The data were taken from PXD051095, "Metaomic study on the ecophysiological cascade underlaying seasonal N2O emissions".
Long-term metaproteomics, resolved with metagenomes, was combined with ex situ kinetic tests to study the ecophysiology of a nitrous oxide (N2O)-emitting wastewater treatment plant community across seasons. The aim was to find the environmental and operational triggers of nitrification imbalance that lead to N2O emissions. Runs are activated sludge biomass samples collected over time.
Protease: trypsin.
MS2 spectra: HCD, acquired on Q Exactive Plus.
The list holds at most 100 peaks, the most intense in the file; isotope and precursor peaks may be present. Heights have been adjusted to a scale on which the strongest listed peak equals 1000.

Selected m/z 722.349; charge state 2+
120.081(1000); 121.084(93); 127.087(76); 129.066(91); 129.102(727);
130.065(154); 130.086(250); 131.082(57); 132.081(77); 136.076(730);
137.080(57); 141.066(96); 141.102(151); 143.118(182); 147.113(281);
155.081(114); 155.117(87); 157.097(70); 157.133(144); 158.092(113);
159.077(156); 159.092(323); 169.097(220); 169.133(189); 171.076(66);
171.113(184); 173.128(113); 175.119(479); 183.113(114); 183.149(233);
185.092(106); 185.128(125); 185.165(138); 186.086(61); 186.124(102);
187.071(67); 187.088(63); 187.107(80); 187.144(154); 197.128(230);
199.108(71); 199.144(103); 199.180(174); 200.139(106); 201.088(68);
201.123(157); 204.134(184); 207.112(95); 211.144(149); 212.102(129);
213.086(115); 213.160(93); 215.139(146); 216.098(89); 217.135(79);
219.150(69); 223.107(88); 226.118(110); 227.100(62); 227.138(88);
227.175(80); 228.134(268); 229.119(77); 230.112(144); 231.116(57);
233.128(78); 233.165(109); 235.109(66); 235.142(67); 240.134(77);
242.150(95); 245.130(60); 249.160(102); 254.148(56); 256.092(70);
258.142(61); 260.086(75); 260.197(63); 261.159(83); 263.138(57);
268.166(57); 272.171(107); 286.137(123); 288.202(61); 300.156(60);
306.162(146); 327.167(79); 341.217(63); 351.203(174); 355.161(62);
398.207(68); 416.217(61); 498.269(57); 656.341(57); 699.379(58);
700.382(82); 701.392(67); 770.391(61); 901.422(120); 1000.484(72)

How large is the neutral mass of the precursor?
1442.683 Da, calculated as (m/z − 1.00728) × 2.

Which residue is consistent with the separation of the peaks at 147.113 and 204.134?
A residue mass of 57.021, that of glycine (G), matches the observed gap of 57.021.

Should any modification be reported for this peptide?
No, none.

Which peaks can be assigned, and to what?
[(147.113, "y1 +K"), (204.134, "y2 +G"), (351.203, "y3 +F"), (498.269, "y4 +F"), (656.341, "y6 +TG"), (770.391, "y7 +N"), (901.422, "y8 +M"), (1000.484, "y9 +V"), (159.077, "b2 +AS"), (129.102, "y1-H2O"), (130.086, "y1-NH3"), (186.124, "y2-H2O"), (187.107, "y2-NH3"), (141.066, "b2-H2O"), (256.092, "b3-H2O"), (131.082, "a2"), (260.086, "int(SDG)"), (120.081, "imm. F"), (121.084, "imm. F isotope")]

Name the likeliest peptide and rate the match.
ASDGLVMNTGFFGK, near certain, 99%

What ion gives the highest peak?
The peak at m/z 120.081 is imm. F: the immonium ion of phenylalanine.

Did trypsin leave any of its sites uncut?
Zero.

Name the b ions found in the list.
b2.